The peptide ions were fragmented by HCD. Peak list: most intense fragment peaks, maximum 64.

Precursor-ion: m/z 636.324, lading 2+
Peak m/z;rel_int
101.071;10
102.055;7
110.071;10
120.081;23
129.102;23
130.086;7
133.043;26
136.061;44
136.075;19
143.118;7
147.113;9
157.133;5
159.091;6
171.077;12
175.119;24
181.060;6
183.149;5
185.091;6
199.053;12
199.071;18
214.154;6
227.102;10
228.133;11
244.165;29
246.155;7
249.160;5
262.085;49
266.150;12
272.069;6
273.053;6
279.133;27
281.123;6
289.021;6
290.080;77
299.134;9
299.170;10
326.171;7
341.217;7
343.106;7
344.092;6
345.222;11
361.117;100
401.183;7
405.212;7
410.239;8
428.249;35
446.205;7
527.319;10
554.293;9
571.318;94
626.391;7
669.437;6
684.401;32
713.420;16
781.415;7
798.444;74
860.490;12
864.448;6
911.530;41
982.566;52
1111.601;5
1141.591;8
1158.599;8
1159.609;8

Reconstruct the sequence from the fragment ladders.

Precursor m/z 636.324 at 2+ works out to 1270.633 Da neutral mass.

Beginning at water plus a proton (19.018), read the y ions from the C-terminus:
y1 175.119: +156.101 = R
y2 246.155: +71.036 = A
y3 345.222: +99.067 = V
y5 571.318: +226.096 = possibly E + P (order not shown)
y6 684.401: +113.083 = L/I
y7 798.444: +114.043 = N
y8 911.530: +113.086 = L/I
y9 982.566: +71.036 = A
y10 1111.601: +129.035 = E
Spacing between the final y ion and MH+: 160.04 = C(+57.02)

In the b series, reading runs from the N-terminus and begins at a proton (1.007):
b2 290.080: +289.073 = possibly C(+57.02) + E (order not shown)
b3 361.117: +71.037 = A

These singly charged ions give only part of the sequence: C(cam)EALNL(226.096 Da)VAR. Leu and Ile weigh the same, so both are written L.

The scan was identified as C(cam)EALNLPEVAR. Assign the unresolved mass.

PE accounts for the 226.096 gap (calc. 226.095).
Total: 1270.634 Da calculated, 1270.633 Da from the precursor.

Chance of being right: 0.99
Fragment assignments: 102.055 [immonium E], 133.043 [a1], 175.119 [y1], 227.102 [PE internal], 228.133 [LN internal], 246.155 [y2], 262.085 [a2], 272.069 [b2-H2O], 290.080 [b2], 299.170 [ALN internal], 326.171 [PEV internal], 341.217 [LNL internal], 343.106 [b3-H2O], 345.222 [y3], 361.117 [b3], 554.293 [y5-NH3], 571.318 [y5], 684.401 [y6], 781.415 [y7-NH3], 798.444 [y7], 911.530 [y8], 982.566 [y9], 1111.601 [y10]